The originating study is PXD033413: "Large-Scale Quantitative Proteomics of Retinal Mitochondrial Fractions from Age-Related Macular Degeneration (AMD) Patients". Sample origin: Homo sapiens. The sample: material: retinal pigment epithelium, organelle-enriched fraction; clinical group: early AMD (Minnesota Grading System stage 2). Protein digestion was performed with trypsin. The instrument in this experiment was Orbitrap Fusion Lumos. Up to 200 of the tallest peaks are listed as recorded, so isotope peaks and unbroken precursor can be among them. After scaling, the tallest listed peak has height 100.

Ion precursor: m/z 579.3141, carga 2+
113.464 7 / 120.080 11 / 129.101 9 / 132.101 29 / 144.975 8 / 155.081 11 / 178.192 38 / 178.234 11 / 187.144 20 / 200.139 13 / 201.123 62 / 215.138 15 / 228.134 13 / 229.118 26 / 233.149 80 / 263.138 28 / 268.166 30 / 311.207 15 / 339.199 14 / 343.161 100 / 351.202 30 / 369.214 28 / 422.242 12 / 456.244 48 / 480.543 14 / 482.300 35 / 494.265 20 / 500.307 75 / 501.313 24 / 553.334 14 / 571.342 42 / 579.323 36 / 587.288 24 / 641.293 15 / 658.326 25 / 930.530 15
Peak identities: y1 +I = 132.101 | y2 +T = 233.149 | y5 +PGL = 500.307 | y6 +A = 571.342 | b2 +DL = 229.118 | b3 +N = 343.161 | b4 +L = 456.244 | b5 +M = 587.288 | b6 +A = 658.326 | y2-H2O = 215.138 | y5-H2O = 482.300 | y6-H2O = 553.334 | b6-NH3 = 641.293 | a2 = 201.123 | int PG = 155.081 | int LN-CO = 200.139 | int LN = 228.134 | int PGL = 268.166 | int PGLT = 369.214 | y5 isotope = 501.313
Putative IDs:
* DLNLMAPGLTI (99%)
Precursor error: -2.2 ppm
Explained intensity: 71%
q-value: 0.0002
Source protein: Erlin-1 (ERLIN1, O75477)
Protein positions: 157-167
Measured neutral mass: 1156.614 Da
Peptide ends: one end was not made by the enzyme
Order not fixed by the main ion series: D1-L2, P7-L9